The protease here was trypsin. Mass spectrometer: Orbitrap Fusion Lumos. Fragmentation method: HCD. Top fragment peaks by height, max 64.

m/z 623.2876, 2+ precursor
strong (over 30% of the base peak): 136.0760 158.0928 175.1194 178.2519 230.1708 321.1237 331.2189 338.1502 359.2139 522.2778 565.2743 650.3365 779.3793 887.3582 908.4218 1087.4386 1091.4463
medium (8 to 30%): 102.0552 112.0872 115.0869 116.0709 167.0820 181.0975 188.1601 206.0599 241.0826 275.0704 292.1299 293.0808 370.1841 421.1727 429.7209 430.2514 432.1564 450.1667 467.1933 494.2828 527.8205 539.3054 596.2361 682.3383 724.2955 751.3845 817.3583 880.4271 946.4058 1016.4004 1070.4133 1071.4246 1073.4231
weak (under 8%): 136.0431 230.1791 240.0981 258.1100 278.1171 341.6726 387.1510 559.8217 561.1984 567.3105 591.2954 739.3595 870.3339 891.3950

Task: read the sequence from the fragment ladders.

Precursor: m/z 623.2876; charge: 2+; neutral mass: 1244.561 Da.

y series, read from the C-terminus, starting from water plus a proton (19.018):
y1 175.1194: +156.1016 = R
y2 338.1502: +163.0308 = M(+31.99)
y3 467.1933: +129.0431 = E
y4 596.2361: +129.0428 = E
y5 724.2955: +128.0594 = Q
y6 887.3582: +163.0627 = Y
Last y ion to MH+: 358.21 = E with the terminal +229.16

We read the b series from the N-terminus, starting from a proton (1.007):
b1 359.2139: +358.2066 = E with the terminal +229.16
b2 522.2778: +163.0639 = Y
b3 650.3365: +128.0587 = Q
b4 779.3793: +129.0428 = E
b5 908.4218: +129.0425 = E
From the end of the b ladder to the whole peptide (MH+, less water): 319.14 = a gap, not read here

Matched to (tmt)-EYQEEM(diox)R, 1244.555 Da calc.

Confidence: 90%
Ions assigned: {"102.0552": "imm. E", "112.0872": "imm. R-NH3", "136.0760": "imm. Y", "158.0928": "y1-NH3", "175.1194": "y1", "230.1708": "whole tag", "240.0981": "internal-QE-H2O", "258.1100": "internal-QE", "275.0704": "internal-EM(diox)-H2O", "292.1299": "internal-YQ", "293.0808": "internal-EM(diox)", "321.1237": "y2-NH3", "331.2189": "a1", "338.1502": "y2", "359.2139": "b1", "387.1510": "internal-QEE", "421.1727": "internal-YQE", "450.1667": "y3-NH3", "467.1933": "y3", "494.2828": "a2", "522.2778": "b2", "596.2361": "y4", "650.3365": "b3", "724.2955": "y5", "751.3845": "a4", "779.3793": "b4", "870.3339": "y6-NH3", "880.4271": "a5", "887.3582": "y6", "891.3950": "b5-NH3", "908.4218": "b5"}